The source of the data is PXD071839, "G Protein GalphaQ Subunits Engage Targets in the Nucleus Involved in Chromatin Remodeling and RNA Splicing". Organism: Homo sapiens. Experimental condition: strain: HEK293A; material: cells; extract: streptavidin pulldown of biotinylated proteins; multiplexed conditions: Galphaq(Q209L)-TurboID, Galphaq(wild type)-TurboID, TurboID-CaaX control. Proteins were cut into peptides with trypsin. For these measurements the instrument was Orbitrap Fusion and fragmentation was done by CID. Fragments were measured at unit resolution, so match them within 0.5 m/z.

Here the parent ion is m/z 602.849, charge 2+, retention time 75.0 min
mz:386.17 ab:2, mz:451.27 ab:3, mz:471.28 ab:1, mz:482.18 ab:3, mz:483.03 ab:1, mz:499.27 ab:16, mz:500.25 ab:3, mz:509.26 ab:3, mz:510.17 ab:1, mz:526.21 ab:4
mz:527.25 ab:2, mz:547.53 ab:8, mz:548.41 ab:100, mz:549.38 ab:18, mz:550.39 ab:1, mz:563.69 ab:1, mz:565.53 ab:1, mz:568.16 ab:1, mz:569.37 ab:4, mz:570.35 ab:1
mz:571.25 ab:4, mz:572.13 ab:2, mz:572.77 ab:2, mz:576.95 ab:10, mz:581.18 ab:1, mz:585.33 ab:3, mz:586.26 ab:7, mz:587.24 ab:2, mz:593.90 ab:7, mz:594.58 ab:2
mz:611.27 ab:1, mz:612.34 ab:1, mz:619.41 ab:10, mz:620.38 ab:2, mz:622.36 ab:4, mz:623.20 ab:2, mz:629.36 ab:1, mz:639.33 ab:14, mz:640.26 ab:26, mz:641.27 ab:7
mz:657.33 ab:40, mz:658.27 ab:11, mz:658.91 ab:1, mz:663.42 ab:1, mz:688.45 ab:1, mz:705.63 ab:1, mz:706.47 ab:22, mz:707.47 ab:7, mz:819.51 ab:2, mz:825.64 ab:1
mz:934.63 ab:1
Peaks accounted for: 451.27 = y1, 548.41 = y2, 619.41 = y3, 706.47 = y4, 819.51 = y5, 499.27 = b5, 586.26 = b6, 657.33 = b7, 482.18 = b5-17, 569.37 = b6-17, 639.33 = b7-18, 640.26 = b7-17, 593.90 = p-18^2+, 500.25 = b5 M+1, 549.38 = y2 M+1, 570.35 = b6-17 M+1, 587.24 = b6 M+1, 620.38 = y3 M+1, 641.27 = b7-17 M+1, 658.27 = b7 M+1, 707.47 = y4 M+1
Matches:
1. GNVDISAPK(tmtpro), high
Modifications: a TMTpro tag on K9; Molecular formula: C46[13C]7H90N12[15N]2O17; Calculated monoisotopic mass: 1203.6784 Da; Matched intensity: 82%; Bond coverage: 5 of 8; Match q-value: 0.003; Protein match: Neuroblast differentiation-associated protein AHNAK (AHNAK, Q09666)